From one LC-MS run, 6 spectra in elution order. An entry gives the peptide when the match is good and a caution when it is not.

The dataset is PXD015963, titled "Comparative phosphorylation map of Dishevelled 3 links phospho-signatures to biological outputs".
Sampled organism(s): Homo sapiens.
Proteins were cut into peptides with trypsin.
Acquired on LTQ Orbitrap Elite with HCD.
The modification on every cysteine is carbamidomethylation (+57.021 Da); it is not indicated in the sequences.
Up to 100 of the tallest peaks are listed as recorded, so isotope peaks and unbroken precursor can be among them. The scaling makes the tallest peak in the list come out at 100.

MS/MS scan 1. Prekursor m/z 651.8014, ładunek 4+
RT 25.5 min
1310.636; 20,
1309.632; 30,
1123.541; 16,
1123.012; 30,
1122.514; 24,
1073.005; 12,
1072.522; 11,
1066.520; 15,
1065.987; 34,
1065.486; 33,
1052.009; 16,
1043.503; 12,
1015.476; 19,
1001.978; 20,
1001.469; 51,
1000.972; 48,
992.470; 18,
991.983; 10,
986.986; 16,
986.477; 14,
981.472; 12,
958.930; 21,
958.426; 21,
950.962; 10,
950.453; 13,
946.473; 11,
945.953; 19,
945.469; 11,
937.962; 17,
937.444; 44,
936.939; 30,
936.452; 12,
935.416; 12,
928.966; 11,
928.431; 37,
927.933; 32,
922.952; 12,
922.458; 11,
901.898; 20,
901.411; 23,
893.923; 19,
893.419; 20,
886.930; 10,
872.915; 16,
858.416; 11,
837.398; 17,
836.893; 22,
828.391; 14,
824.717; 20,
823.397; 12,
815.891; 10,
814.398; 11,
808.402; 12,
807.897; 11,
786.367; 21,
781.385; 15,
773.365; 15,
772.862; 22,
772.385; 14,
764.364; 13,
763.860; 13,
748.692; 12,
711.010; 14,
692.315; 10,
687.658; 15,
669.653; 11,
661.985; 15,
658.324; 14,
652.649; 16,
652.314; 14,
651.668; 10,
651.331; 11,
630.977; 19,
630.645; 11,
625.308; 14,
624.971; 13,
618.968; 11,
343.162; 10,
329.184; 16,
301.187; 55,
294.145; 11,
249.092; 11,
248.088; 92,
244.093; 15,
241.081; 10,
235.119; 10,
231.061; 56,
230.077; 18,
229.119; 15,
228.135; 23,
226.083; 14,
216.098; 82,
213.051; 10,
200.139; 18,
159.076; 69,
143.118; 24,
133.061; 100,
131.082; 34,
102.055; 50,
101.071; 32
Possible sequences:
1. TGGIGDSRPPSFHPHAGGGSQENLDN: 99%
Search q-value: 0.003 | From protein: Segment polarity protein dishevelled homolog DVL-3 (DVL3, Q92997) | Species: Homo sapiens
Ion assignments: 101.07 Imm-Q, 102.06 Imm-E, 131.08 a2, 133.06 y1, 159.08 b2, 200.14 int NL-CO, 216.10 b3, 226.08 int EN-H2O, 228.14 int NL, 229.12 int LD, 230.08 y2-H2O, 231.06 y2-NH3, 235.12 int HP, 244.09 int EN, 248.09 y2, 249.09 y2 iso1, 301.19 a4, 329.18 b4, 343.16 y3-H2O, 624.97 b20^3+, 625.31 b20^3+ iso1, 748.69 b23^3+, 763.86 b15-NH3^2+, 764.36 b15-NH3^2+ iso1, 772.39 b15^2+, 786.37 b24^3+, 807.90 b16^2+, 808.40 b16^2+ iso1, 823.40 b9-H2O, 824.72 b25^3+, 893.42 b19^2+, 893.92 b19^2+ iso1, 927.93 b20-H2O^2+, 928.43 b20-H2O^2+ iso1, 936.94 b20^2+, 937.44 b20^2+ iso1, 991.98 b21-H2O^2+, 992.47 b21-NH3^2+, 1000.97 b21^2+, 1001.47 b21^2+ iso1, 1001.98 b21^2+ iso2, 1065.49 b22^2+, 1065.99 b22^2+ iso1, 1122.51 b23^2+, 1123.01 b23^2+ iso1, 1309.63 b13, 1310.64 b13 iso1

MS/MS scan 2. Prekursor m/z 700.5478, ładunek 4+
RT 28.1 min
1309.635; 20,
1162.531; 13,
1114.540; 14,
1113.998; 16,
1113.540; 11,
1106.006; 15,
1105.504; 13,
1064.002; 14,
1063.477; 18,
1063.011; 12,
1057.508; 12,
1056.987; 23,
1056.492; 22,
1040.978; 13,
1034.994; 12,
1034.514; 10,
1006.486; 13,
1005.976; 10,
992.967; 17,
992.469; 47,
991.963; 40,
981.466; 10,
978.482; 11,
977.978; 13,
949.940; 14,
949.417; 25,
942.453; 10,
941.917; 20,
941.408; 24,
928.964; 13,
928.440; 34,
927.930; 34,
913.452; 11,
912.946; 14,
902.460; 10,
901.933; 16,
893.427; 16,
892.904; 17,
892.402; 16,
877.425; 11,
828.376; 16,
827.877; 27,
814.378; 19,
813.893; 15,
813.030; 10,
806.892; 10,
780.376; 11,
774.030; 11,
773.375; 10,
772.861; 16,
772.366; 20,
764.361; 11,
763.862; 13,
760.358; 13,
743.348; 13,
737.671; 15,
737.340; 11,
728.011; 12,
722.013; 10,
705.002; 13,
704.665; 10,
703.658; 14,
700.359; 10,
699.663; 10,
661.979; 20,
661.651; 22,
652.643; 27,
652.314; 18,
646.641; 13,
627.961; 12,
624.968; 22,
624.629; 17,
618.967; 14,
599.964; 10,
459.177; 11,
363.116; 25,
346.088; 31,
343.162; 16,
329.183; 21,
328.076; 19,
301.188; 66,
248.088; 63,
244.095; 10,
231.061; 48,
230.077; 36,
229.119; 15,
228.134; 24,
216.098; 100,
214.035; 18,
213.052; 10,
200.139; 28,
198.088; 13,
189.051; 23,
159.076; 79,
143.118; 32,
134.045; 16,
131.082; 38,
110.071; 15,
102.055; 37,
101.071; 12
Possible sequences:
1. TGGIGDSRPPSFHPHAGGGS[+79.9663]QENLDND: 98%
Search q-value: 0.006 | From protein: Segment polarity protein dishevelled homolog DVL-3 (DVL3, Q92997) | Species: Homo sapiens
Ion assignments: 101.07 Imm-Q, 102.06 Imm-E, 110.07 Imm-H, 131.08 a2, 134.05 y1, 159.08 b2, 198.09 b3-H2O, 216.10 b3, 228.13 int GGI, 230.08 y2-H2O, 231.06 y2-NH3, 248.09 y2, 301.19 a4, 329.18 b4, 343.16 int NLD, 346.09 y3-NH3, 363.12 y3, 459.18 y4-NH3, 763.86 b15-NH3^2+, 764.36 b15-NH3^2+ iso1, 813.03 b24^3+, 893.43 b19^2+, 927.93 b20-H3PO4^2+, 928.44 b20-H3PO4^2+ iso1, 991.96 b21-H3PO4^2+, 992.47 b21-H3PO4^2+ iso1, 992.97 b21-H3PO4^2+ iso2, 1056.49 b22-H3PO4^2+, 1056.99 b22-H3PO4^2+ iso1, 1309.64 b13

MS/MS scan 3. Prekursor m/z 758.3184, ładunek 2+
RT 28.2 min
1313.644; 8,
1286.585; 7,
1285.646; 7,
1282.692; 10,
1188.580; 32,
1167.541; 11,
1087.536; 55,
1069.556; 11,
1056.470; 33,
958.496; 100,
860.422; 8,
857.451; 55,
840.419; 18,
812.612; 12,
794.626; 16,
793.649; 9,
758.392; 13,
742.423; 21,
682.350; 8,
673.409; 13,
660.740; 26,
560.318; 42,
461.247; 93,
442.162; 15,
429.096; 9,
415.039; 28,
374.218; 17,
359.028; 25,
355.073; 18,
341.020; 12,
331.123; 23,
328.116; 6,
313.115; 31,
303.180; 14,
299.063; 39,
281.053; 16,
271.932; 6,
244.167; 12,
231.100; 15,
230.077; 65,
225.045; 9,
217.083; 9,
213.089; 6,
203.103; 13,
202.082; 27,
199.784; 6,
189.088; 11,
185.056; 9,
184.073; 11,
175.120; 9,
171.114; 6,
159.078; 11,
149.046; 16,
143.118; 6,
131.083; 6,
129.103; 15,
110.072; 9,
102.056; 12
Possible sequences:
1. NDTETDS[+79.9663]LVSAQR: 99%
From protein: Segment polarity protein dishevelled homolog DVL-3 (DVL3, Q92997) | Species: Homo sapiens
Ion assignments: 102.06 Imm-E, 131.08 int SA-CO, 159.08 int SA, 175.12 y1, 189.09 int DT-CO, 202.08 a2, 203.10 int TE-CO, 213.09 int TE-H2O, 217.08 int DT, 230.08 b2, 231.10 int TE, 303.18 y2, 313.12 b3-H2O, 331.12 b3, 374.22 y3, 442.16 b4-H2O, 461.25 y4, 560.32 y5, 673.41 y6, 742.42 y7-H3PO4, 857.45 y8-H3PO4, 958.50 y9-H3PO4, 1056.47 y9, 1087.54 y10-H3PO4, 1188.58 y11-H3PO4, 1286.59 y11

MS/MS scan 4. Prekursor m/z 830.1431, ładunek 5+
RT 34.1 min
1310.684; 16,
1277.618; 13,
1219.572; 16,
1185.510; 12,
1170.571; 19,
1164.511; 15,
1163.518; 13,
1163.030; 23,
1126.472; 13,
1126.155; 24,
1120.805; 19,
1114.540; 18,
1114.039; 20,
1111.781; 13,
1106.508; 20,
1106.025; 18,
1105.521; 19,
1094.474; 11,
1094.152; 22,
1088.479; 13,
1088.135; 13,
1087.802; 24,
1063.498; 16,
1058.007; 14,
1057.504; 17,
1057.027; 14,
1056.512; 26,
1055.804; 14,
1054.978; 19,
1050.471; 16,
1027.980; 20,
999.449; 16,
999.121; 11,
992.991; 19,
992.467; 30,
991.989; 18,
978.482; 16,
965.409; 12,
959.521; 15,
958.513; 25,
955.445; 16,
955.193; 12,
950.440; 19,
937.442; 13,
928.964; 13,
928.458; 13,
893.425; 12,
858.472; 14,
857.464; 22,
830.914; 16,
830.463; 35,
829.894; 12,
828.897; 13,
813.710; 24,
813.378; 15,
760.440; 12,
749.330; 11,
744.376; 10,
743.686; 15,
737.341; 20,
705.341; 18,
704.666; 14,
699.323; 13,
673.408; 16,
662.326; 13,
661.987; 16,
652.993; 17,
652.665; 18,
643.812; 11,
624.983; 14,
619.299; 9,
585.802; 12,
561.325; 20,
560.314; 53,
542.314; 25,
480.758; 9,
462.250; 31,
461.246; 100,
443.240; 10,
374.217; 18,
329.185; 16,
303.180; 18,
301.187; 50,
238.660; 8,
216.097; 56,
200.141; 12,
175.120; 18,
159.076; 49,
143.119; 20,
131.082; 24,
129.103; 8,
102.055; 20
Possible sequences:
1. TGGIGDSRPPSFHPHAGGGS[+79.9663]QENLDNDT[+79.9663]ET[+79.9663]DSLVSAQR: 30%
2. TGGIGDSRPPS[+79.9663]FHPHAGGGS[+79.9663]QENLDNDTET[+79.9663]DSLVSAQR: 10%
3. TGGIGDSRPPSFHPHAGGGS[+79.9663]QENLDNDT[+79.9663]ETDS[+79.9663]LVSAQR: 10%
4. TGGIGDSRPPS[+79.9663]FHPHAGGGSQENLDNDT[+79.9663]ET[+79.9663]DSLVSAQR: 5%
Ion assignments (top candidate): 102.06 Imm-E, 131.08 a2, 159.08 b2, 175.12 y1, 216.10 b3, 301.19 a4, 303.18 y2, 329.19 b4, 374.22 y3, 443.24 y4-H2O, 461.25 y4, 462.25 y4 iso1, 542.31 y5-H2O, 560.31 y5, 673.41 y6, 744.38 b8, 749.33 y13-H3PO4^2+, 760.44 y7, 857.46 y8-H2O, 858.47 y8-H2O iso1, 893.43 b19^2+, 958.51 y9-H3PO4, 959.52 y9-H3PO4 iso1, 991.99 b21-H3PO4^2+, 1056.51 b22-H3PO4^2+, 1185.51 y10

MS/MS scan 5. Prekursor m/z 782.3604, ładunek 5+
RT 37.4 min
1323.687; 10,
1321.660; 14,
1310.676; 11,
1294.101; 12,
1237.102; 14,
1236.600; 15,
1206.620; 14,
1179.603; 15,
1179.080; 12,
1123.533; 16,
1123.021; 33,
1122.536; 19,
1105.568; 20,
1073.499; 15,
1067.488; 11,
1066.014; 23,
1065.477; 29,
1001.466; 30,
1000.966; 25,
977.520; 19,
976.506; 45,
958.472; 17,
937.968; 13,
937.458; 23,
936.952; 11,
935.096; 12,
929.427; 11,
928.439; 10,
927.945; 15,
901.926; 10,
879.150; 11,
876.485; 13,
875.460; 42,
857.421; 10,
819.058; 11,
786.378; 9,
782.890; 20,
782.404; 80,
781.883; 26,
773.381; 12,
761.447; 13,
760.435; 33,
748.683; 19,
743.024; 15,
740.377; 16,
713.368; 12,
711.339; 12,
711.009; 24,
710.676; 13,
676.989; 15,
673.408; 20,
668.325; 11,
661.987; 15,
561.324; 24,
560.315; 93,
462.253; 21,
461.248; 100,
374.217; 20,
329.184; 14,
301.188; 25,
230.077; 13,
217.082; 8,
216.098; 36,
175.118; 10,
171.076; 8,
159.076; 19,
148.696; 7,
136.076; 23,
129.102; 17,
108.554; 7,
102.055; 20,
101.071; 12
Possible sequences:
1. TGGIGDSRPPSFHPHAGGGSQEN[+0.9840]LDNDTETDSLVSAQR: 35%
2. TGGIGDSRPPSFHPHAGGGSQENLDN[+0.9840]DTETDSLVSAQR: 35%
3. TGGIGDSRPPSFHPHAGGGSQENLDNDTETDSLVSAQR at M+1: 15%
Ion assignments (top candidate): 101.07 Imm-Q, 102.06 Imm-E, 159.08 b2, 175.12 y1, 216.10 b3, 217.08 int DT, 230.08 int DN, 301.19 a4, 329.18 b4, 374.22 y3, 461.25 y4, 462.25 y4 iso1, 560.32 y5, 561.32 y5 iso1, 673.41 y6, 710.68 b22^3+, 711.01 b22^3+ iso1, 711.34 b22^3+ iso2, 760.44 y7, 875.46 y8, 927.95 b20-H2O^2+, 928.44 b20-H2O^2+ iso1, 935.10 b28^3+, 936.95 b20^2+, 937.46 b20^2+ iso1, 976.51 y9, 1000.97 b21^2+, 1001.47 b21^2+ iso1, 1065.48 b22^2+, 1105.57 y10, 1123.02 b23^2+, 1206.62 y11, 1294.10 b26^2+

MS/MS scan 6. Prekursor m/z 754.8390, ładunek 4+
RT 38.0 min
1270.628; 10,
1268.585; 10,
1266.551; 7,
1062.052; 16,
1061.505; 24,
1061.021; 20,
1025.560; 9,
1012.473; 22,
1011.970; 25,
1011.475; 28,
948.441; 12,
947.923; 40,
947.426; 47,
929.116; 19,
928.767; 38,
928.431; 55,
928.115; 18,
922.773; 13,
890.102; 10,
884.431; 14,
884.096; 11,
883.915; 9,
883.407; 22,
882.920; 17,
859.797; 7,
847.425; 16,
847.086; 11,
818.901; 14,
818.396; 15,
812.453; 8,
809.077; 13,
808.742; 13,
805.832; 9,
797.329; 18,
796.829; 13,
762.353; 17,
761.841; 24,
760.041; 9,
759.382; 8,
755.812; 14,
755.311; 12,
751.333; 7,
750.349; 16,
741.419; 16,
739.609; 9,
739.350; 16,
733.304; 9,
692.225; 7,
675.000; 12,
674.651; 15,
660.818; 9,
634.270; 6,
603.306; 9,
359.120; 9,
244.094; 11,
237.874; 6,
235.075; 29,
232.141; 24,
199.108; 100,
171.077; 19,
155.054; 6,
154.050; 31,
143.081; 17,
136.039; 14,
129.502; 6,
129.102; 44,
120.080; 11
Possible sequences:
1. SM[+15.9949]DQDFGVVKEEISDDNARLPCFN[+0.9840]GR: 80%
2. SM[+15.9949]DQDFGVVKEEISDDN[+0.9840]ARLPCFNGR: 5%
From protein: Segment polarity protein dishevelled homolog DVL-2 (DVL2, O14641) | Species: Homo sapiens
Ion assignments (top candidate): 120.08 Imm-F, 171.08 b2-CH4SO, 232.14 y2, 235.08 b2, 603.31 y10^2+, 660.82 y11^2+, 674.65 y17^3+, 739.35 b13-NH3^2+, 750.35 precursor-H2O^4+, 751.33 y6, 761.84 y13^2+, 808.74 y21^3+, 809.08 y21^3+ iso1, 818.40 y14^2+, 818.90 y14^2+ iso1, 847.09 y22^3+, 847.43 y22^3+ iso1, 882.92 y15^2+, 928.12 y24^3+, 947.43 y16^2+, 947.92 y16^2+ iso1, 1011.48 y17^2+, 1011.97 y17^2+ iso1, 1012.47 y17^2+ iso2, 1061.02 y18^2+